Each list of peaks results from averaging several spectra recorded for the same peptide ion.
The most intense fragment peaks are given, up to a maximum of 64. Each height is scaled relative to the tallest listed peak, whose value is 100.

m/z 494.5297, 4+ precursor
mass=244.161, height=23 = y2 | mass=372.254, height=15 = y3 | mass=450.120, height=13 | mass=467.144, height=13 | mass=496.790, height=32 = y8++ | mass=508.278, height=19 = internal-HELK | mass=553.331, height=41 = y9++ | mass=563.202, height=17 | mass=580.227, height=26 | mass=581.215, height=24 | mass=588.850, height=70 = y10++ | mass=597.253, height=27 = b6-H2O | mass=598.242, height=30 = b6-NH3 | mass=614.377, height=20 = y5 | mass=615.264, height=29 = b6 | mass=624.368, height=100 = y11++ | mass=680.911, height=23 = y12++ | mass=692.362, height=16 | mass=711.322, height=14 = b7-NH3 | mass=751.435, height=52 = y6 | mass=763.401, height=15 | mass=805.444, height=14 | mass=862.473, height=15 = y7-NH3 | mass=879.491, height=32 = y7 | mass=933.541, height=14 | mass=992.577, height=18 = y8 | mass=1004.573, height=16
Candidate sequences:
1. LNNN[+0.9840]GTLAALLQHELKPK 60%
2. LN[+0.9840]NNGTLAALLQHELKPK 25%
3. LNN[+0.9840]NGTLAALLQHELKPK 15%

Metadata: Taxon: Zea mays. The peptide ions were fragmented by CID.